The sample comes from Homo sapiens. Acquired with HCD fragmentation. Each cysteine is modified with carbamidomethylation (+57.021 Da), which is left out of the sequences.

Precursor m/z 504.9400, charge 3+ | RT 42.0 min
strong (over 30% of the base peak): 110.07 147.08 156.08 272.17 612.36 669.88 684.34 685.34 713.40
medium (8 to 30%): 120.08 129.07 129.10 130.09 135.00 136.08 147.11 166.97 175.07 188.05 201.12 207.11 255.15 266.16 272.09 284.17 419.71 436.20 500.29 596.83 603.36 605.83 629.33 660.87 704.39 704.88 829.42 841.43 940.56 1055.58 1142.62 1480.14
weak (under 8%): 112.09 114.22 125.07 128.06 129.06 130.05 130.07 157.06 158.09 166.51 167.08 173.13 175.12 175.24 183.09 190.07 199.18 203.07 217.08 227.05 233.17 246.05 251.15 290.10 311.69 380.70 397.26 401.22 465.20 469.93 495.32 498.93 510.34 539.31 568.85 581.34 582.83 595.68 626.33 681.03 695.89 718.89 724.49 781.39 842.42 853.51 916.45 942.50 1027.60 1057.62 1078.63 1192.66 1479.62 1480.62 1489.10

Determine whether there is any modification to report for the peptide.
None to report.

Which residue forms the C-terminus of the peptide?
Lysine (K)

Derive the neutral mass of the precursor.
Neutral mass = 3 × (m/z − 1.00728) = 1511.798 Da.

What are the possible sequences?
SSDSELLRDILHK
Certainty: 0.90

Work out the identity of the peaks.
147.11 is y1; 284.17 is y2; 397.26 is y3; 510.34 is y4; 568.85 is y9^2; 612.36 is y10^2; 669.88 is y11^2; 713.40 is y12^2; 175.07 is b2; 290.10 is b3; 129.10 is y1-H2O; 130.09 is y1-NH3; 266.16 is y2-H2O; 495.32 is y8-H2O^2; 603.36 is y10-H2O^2; 660.87 is y11-H2O^2; 704.39 is y12-H2O^2; 704.88 is y12-NH3^2; 157.06 is b2-H2O; 272.09 is b3-H2O; 147.08 is a2; 110.07 is imm. H; 112.09 is imm. R-NH3

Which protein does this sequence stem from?
Protein-lysine N-methyltransferase EEF2KMT (EEF2KMT, Q96G04), residues 41 to 53.

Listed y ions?
y1, y2, y3, y4, y9, y10, y11 and y12.

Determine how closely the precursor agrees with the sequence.
A theoretical m/z of 504.9387 puts the error at +2.5 ppm.